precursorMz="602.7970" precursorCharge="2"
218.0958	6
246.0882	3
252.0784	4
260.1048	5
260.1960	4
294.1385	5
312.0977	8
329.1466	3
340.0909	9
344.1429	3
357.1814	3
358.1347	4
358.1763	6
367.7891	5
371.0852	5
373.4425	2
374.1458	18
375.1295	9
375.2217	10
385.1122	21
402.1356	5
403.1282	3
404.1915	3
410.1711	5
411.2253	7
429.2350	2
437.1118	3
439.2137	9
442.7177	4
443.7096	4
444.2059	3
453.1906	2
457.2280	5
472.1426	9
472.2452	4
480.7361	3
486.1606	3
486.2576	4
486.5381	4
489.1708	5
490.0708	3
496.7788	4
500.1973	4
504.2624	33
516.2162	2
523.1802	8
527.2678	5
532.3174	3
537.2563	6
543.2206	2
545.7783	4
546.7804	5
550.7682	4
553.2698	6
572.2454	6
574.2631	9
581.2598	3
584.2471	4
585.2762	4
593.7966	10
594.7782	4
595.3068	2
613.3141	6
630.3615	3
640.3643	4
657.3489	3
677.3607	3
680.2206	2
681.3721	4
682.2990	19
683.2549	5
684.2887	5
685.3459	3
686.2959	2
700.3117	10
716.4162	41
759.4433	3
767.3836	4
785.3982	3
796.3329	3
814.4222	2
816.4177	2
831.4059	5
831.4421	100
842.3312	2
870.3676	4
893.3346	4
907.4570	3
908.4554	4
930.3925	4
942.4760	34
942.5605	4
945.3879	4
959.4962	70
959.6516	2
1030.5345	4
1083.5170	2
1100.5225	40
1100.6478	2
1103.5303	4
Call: NMQDLVEDLK - almost certain
Theoretical neutral mass: 1203.5805 Da; Error: -0.9 ppm; Backbone bonds with an ion: 7 of 9; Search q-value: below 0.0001; Residues whose order the peaks leave open: L5-V6, L9-K10
Peak identities: 260.1960 is y2 +LK | 375.2217 is y3 +D | 504.2624 is y4 +E | 716.4162 is y6 +LV | 831.4421 is y7 +D | 959.4962 is y8 +Q | 545.7783 is y9++ +M | 246.0882 is b2 +NM | 374.1458 is b3 +Q | 489.1708 is b4 +D | 945.3879 is b8 | 486.2576 is y4-H2O | 814.4222 is y7-NH3 | 942.4760 is y8-NH3 | 537.2563 is y9-NH3++ | 472.1426 is b4-NH3 | 584.2471 is b5-H2O | 684.2887 is b6-NH3 | 218.0958 is a2 | 593.7966 is precursor-H2O++ | 260.1048 is internal MQ | 344.1429 is internal VED | 375.1295 is internal MQD | 457.2280 is internal DLVE

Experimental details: Source organism: Bos taurus. The proteins had been digested by trypsin. MS/MS acquired on timsTOF.